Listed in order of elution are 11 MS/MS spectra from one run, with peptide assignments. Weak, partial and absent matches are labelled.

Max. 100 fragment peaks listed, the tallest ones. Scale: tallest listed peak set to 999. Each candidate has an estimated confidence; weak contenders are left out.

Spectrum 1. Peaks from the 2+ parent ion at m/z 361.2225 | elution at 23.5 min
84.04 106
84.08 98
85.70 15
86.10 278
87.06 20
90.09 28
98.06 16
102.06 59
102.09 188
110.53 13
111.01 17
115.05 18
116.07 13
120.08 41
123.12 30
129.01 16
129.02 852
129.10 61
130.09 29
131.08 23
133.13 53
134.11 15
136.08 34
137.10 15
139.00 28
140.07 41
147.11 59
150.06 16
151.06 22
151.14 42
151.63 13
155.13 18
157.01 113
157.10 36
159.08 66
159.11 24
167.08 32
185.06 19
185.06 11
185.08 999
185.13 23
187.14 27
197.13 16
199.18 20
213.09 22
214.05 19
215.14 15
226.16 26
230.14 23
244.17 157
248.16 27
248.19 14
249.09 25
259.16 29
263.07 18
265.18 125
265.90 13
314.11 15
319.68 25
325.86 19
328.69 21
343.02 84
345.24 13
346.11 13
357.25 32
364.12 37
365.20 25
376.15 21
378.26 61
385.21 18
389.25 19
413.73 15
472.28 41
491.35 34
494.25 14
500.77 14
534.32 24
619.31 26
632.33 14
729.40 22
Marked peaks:
  84.04 E-H2O immonium
  86.10 L/I immonium
  102.06 E immonium
  133.13 y1-H2O
  134.11 y1-NH3
  151.14 y1
  187.14 a2
  197.13 b2-H2O
  215.14 b2
  248.16 y3-NH3
  265.18 y3
  378.26 y4
Candidate: TLELGGK[Label:2H(4)] - low, 50% or TIELGGK[Label:2H(4)] - very low, 15%
Observed mass: 720.430 Da

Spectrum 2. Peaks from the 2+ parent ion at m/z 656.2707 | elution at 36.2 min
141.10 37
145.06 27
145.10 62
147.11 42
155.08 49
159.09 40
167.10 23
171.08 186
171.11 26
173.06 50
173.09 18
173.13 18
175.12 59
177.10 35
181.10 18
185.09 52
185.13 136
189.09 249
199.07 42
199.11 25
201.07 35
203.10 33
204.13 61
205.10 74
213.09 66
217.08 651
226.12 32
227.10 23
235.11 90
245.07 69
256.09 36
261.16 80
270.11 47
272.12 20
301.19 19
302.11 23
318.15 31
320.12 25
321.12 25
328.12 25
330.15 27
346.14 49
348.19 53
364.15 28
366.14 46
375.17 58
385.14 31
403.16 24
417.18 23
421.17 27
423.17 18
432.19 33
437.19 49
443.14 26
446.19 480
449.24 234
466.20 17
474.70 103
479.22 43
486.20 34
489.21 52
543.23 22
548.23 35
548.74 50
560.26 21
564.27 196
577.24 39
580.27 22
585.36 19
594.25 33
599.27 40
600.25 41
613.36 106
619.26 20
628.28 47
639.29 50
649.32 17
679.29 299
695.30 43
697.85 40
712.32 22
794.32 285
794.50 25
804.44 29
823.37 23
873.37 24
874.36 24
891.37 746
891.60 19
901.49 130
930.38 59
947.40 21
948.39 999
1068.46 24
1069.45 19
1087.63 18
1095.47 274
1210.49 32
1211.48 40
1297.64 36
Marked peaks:
  155.08 int(GP)
  177.10 int(FG-CO)
  185.09 int(PD-CO)
  185.13 y1
  189.09 a2
  199.07 b2-H2O
  205.10 int(FG)
  213.09 int(PD)
  217.08 b2
  270.11 int(GPD)
  320.12 int(DFG)
  328.12 int(PDD)
  346.14 b3-H2O
  348.19 y2
  364.15 b3
  385.14 int(GPDD)
  403.16 b4-H2O
  417.18 int(DFGP)
  421.17 b4
  437.19 y7-H2O^2+
  443.14 int(PDDD)
  446.19 y7^2+
  449.24 y3
  474.70 y8^2+
  548.23 y9^2+
  564.27 y4
  679.29 y5
  794.32 y6
  873.37 y7-H2O
  891.37 y7
  930.38 y8-H2O
  948.39 y8
  1095.47 y9
  1210.49 y10
Candidate: TDFGPDDDTYR[Label:13C(6)15N(4)] - high, 99%
Source protein: Zinc finger and BTB domain-containing protein 11 (ZBTB11, O95625)
Observed mass: 1310.527 Da

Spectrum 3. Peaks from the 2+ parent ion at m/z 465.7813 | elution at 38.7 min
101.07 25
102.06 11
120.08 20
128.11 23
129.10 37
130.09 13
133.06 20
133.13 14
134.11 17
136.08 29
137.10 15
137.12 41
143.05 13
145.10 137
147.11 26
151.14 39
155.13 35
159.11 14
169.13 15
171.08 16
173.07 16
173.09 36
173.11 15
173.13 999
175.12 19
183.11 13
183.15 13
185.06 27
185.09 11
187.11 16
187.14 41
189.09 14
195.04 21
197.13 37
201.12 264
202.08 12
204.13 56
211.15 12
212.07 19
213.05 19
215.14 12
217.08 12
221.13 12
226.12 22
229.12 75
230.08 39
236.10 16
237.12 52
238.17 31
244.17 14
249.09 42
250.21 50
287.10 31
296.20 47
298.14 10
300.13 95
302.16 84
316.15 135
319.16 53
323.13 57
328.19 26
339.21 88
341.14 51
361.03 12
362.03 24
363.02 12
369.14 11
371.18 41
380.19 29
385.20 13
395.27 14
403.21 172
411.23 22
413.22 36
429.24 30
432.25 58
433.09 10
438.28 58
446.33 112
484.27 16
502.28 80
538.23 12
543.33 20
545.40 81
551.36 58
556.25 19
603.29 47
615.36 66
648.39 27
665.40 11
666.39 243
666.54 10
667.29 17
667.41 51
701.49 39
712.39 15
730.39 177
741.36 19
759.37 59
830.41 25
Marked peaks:
  133.13 y1-H2O
  134.11 y1-NH3
  151.14 y1
  202.08 a2
  212.07 b2-H2O
  213.05 b2-NH3
  230.08 b2
  250.21 y2
  287.10 b3
  369.14 b4-NH3
  446.33 y4
  545.40 y5
  701.49 y7
Candidate: DNGVVPVVK[Label:2H(4)] - medium, 80%
Observed mass: 929.548 Da

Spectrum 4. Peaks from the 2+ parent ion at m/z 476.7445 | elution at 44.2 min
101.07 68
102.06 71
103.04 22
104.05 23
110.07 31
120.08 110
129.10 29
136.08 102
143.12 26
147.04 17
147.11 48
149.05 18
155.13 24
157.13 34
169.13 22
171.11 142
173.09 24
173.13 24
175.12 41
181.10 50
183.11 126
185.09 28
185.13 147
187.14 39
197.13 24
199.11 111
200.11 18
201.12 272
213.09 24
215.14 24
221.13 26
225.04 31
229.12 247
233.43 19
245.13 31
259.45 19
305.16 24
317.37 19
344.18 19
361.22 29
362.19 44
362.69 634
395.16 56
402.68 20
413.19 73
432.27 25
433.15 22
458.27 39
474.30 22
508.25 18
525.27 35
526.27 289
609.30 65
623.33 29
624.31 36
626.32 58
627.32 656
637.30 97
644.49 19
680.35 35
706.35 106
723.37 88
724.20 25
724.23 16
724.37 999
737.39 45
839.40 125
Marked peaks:
  171.11 int(PT-CO)
  181.10 int(PT-H2O)
  185.09 int(DP-CO)
  185.13 y1
  187.14 int(TL-CO)
  197.13 int(TL-H2O)
  199.11 int(PT)
  200.11 int(PT) isotope
  201.12 a2
  213.09 int(DP)
  215.14 int(TL)
  229.12 b2
  362.69 y5^2+
  413.19 y2
  526.27 y3
  609.30 y4-H2O
  627.32 y4
  706.35 y5-H2O
  724.37 y5
  839.40 y6
Candidate: IDPTLC[+125.0477]R[+10.0083] - fairly high, 90%
Observed mass: 951.474 Da

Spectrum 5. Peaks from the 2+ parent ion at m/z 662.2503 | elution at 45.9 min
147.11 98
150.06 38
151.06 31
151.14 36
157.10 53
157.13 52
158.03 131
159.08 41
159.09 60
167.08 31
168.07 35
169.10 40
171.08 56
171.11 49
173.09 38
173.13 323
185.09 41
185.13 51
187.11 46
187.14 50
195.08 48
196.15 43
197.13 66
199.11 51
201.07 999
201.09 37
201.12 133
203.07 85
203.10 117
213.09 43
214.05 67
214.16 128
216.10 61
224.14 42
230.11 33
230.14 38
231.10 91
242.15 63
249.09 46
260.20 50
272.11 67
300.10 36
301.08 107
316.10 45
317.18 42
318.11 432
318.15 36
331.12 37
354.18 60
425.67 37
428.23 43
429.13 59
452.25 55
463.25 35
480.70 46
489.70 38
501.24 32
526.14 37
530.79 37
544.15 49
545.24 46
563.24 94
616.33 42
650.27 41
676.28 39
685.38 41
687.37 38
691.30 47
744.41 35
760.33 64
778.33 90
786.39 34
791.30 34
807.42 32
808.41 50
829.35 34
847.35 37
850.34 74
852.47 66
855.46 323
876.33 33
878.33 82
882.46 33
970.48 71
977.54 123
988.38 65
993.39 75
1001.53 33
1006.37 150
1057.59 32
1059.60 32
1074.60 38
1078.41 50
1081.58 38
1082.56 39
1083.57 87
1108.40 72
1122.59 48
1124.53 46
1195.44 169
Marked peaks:
  216.10 b3
  300.10 y2-H2O
  318.11 y2
  331.12 b4
  463.25 b5
  691.30 b6
  760.33 b7-H2O
  778.33 b7
  988.38 b8-H2O
  993.39 y6
  1006.37 b8
  1108.40 y7
  1195.44 y8
Candidate: GASDK[+4.0251]C[+125.0477]SC[+125.0477]C[+125.0477]A - fairly high, 85%
Source protein: Metallothionein-2 (MT2A, P02795)
Observed mass: 1322.486 Da

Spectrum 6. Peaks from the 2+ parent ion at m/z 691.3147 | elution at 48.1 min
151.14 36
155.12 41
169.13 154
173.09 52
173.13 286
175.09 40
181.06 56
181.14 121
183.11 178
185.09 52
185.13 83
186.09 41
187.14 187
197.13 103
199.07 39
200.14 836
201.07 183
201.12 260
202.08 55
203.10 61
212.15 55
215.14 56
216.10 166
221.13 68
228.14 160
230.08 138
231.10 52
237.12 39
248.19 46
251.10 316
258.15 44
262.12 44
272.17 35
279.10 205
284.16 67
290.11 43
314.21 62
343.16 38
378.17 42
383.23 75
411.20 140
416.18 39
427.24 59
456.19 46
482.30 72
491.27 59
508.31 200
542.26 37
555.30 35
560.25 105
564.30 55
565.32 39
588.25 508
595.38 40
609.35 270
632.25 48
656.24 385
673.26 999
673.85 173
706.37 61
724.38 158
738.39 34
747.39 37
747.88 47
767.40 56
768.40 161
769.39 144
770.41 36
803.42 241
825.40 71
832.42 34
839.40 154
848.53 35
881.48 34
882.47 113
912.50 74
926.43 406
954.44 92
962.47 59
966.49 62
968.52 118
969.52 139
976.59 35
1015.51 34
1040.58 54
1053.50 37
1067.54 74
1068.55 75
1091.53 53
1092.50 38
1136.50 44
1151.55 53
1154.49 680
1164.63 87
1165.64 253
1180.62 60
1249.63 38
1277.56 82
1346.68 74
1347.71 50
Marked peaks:
  181.14 y1
  200.14 a2
  228.14 b2
  411.20 y7-H2O^2+
  456.19 b3
  491.27 y4-NH3
  508.31 y4
  609.35 y5
  706.37 y6-H2O
  724.38 y6
  839.40 y7
  926.43 y8
  1154.49 y9
Candidate: NLC[+125.0477]SDDTPMVR[+6.0201] - fairly high, 90%
Source protein: Serine/threonine-protein phosphatase 2A 65 kDa regulatory subunit A alpha isoform (PPP2R1A, P30153)
Observed mass: 1380.615 Da

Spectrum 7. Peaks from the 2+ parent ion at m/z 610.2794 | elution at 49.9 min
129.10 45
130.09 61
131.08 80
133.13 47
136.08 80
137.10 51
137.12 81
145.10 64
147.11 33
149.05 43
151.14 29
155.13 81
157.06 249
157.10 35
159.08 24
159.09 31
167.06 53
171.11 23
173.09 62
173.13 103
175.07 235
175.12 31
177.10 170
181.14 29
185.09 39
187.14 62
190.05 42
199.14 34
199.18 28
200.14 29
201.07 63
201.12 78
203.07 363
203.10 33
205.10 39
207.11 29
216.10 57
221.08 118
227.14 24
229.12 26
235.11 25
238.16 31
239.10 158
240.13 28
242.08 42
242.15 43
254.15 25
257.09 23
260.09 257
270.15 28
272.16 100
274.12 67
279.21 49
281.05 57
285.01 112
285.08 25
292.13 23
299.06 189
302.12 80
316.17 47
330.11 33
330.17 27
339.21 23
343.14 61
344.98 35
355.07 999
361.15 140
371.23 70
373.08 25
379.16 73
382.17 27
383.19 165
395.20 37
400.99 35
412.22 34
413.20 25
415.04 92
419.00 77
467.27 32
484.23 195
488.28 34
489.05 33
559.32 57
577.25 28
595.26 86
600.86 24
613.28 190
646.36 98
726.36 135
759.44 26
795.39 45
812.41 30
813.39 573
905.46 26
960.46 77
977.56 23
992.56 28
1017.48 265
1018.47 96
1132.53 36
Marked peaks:
  137.12 y1-H2O
  155.13 y1
  175.07 a2
  203.07 b2
  242.08 b3-H2O
  260.09 b3
  274.12 int(GFS-H2O)
  292.13 int(GFS)
  330.17 int(SIE)
  383.19 y2
  484.23 y3
  595.26 y4-H2O
  613.28 y4
  726.36 y5
  813.39 y6
  960.46 y7
  1017.48 y8
Candidate: SDGFSIETC[+125.0477]K[+8.0142] - fairly high, 90%
Source protein: Calpain-2 catalytic subunit (CAPN2, P17655)
Observed mass: 1218.544 Da

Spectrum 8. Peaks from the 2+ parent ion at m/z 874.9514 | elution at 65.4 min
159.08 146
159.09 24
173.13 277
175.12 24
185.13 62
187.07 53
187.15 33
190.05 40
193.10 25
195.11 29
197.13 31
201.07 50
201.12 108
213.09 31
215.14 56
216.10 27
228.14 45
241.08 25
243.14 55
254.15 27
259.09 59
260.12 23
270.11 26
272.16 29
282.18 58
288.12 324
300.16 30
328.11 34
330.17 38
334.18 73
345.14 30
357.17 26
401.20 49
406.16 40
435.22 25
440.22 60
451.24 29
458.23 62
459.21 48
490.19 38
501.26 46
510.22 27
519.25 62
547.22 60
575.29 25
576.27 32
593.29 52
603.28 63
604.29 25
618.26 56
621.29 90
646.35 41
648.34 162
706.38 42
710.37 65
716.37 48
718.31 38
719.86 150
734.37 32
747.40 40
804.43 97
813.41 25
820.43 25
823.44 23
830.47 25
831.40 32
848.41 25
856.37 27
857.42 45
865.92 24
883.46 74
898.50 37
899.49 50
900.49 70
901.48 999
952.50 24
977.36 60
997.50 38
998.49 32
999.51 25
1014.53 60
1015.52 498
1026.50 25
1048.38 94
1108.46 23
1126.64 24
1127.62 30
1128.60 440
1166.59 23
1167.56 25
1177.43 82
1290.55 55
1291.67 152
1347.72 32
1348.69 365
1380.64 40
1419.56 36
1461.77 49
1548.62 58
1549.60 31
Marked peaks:
  159.08 b2
  185.13 y1
  187.07 int(GE)
  215.14 int(EL-CO)
  216.10 int(QS)
  228.14 int(LN)
  243.14 int(EL)
  254.15 y2-H2O
  260.12 a3
  270.11 b3-H2O
  272.16 y2
  288.12 b3
  300.16 int(GEL)
  334.18 int(LGY)
  357.17 int(GELG)
  401.20 b4
  440.22 b5-H2O
  451.24 y8^2+
  458.23 b5
  501.26 y4
  593.29 a6
  603.28 b6-H2O
  621.29 b6
  646.35 y11^2+
  648.34 y5
  706.38 a7
  716.37 b7-H2O
  734.37 b7
  747.40 y6
  804.43 y7
  820.43 a8
  831.40 b8-NH3
  848.41 b8
  883.46 y8-H2O
  901.48 y8
  997.50 y9-H2O
  998.49 y9-NH3
  1015.52 y9
  1128.60 y10
  1291.67 y11
  1348.69 y12
  1461.77 y13
Candidate: TGELGYLNPGVFTQSR[Label:13C(6)15N(4)] - high, 99%
Source protein: Vitamin K-dependent gamma-carboxylase (GGCX, P38435)
Observed mass: 1747.888 Da

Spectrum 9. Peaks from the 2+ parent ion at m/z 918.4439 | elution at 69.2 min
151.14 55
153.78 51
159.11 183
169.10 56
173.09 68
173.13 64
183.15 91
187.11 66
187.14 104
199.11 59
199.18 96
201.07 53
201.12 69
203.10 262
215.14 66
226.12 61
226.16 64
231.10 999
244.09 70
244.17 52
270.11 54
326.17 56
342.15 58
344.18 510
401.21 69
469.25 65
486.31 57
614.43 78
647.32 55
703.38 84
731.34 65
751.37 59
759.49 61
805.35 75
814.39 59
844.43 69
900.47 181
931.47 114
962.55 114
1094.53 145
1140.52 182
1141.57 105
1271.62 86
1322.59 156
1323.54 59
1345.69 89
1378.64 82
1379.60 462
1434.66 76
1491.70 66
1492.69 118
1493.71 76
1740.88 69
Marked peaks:
  203.10 a2
  226.16 y2
  231.10 b2
  244.09 int(DQ)
  326.17 b3-H2O
  344.18 b3
  486.31 y4
  844.43 y7
  931.47 y8
  1094.53 y9
  1322.59 y10
  1379.60 y11
  1492.69 y12
Candidate: TELLGC[+125.0477]YSDQDFLAK[+8.0142] - fairly high, 90%
Source protein: Mitoguardin 2 (MIGA2, Q7L4E1)
Observed mass: 1834.873 Da

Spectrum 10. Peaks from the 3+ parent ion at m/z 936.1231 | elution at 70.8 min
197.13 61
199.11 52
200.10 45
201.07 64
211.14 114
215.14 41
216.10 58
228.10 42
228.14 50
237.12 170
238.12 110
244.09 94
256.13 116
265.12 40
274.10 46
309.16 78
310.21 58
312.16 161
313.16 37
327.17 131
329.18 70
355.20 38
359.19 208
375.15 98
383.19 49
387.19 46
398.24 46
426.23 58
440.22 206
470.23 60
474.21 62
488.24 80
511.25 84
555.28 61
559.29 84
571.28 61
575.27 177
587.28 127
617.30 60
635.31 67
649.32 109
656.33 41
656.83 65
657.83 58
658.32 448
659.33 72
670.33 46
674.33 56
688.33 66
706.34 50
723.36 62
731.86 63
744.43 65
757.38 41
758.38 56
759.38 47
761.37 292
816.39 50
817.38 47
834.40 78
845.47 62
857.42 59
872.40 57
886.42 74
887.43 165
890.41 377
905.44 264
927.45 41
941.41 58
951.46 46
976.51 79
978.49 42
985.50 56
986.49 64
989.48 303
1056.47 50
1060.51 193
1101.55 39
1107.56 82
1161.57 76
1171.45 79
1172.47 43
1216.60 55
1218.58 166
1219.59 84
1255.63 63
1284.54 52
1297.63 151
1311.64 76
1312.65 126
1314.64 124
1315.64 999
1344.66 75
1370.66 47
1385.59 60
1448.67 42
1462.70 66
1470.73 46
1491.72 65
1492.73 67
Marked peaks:
  197.13 int(PV)
  200.10 int(AQ)
  216.10 int(DQ-CO)
  228.10 b3-H2O
  238.12 int(PGT-H2O)
  244.09 int(DQ)
  256.13 int(PGT)
  274.10 int(SGE)
  312.16 int(PVD)
  327.17 int(PGTA)
  329.18 int(GTAV)
  359.19 y3
  375.15 b4
  383.19 int(APVD)
  387.19 int(SGEL)
  426.23 int(PGTAV)
  440.22 int(PVDQ)
  470.23 b5-H2O
  474.21 y4
  488.24 b5
  555.28 int(PGTAVE)
  575.27 y5
  587.28 int(PVDQF)
  617.30 b6-H2O
  635.31 b6
  649.32 y13-H2O^2+
  656.33 y6-H2O
  658.32 y13^2+
  674.33 y6
  688.33 b7-H2O
  706.34 b7
  731.86 y14^2+
  761.37 y7
  816.39 b8-H2O
  817.38 b8-NH3
  834.40 b8
  872.40 y8-H2O
  887.43 b9-H2O
  890.41 y8
  905.44 b9
  951.46 y18^2+
  989.48 y9
  1060.51 y10
  1101.55 b11
  1161.57 y11
  1216.60 b12
  1218.58 y12
  1297.63 y13-H2O
  1315.64 y13
  1344.66 b13
  1462.70 y14
  1491.72 b14
  1492.73 b14 isotope
Candidate: TSGELFAQAPVDQFPGTAVESVTDSSR[Label:13C(6)15N(4)] - high, 99%
Source protein: Adaptin ear-binding coat-associated protein 2 (NECAP2, Q9NVZ3)
Observed mass: 2805.347 Da

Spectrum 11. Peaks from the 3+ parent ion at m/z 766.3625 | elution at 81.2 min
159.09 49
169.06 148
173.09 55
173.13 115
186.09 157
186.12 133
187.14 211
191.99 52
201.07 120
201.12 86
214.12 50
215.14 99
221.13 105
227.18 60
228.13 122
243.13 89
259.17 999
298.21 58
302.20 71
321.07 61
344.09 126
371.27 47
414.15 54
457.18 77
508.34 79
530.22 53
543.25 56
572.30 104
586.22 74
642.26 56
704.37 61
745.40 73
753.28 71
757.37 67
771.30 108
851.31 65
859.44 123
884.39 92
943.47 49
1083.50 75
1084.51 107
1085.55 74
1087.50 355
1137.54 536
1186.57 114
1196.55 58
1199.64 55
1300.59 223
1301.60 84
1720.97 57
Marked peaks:
  169.06 b2-NH3
  186.09 b2
  302.20 y2
  414.15 b3
  457.18 int(C[+125.0477]DL)
  586.22 int(C[+125.0477]DLE)
  642.26 b5
  745.40 y6
  753.28 b6-H2O
  771.30 b6
  859.44 y7
  884.39 b7
  1087.50 y8
  1186.57 y9
  1300.59 y10
Candidate: GQC[+125.0477]DLELINVC[+125.0477]NENSLFK[+8.0142] - fairly high, 90%
Source protein: Clathrin heavy chain 1 (CLTC, Q00610)
Observed mass: 2296.066 Da

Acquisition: Taxonomy: Homo sapiens. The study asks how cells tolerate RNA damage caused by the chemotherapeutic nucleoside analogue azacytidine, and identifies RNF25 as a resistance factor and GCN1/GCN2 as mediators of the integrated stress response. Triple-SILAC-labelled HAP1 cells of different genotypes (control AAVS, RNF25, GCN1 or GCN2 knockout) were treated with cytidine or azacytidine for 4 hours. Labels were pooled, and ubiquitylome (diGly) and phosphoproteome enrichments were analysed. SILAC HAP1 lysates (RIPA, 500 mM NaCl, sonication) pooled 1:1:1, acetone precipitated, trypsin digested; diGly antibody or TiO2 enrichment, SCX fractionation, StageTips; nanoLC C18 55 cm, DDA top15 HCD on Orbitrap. Conditions of this sample: strain: HAP1; material: cells; dose: 5 µM; time: 4 hours; extract: diGly (ubiquitin remnant) peptide enrichment. Cleavage enzyme: trypsin. Fragmentation by HCD; spectra measured on Q Exactive Plus.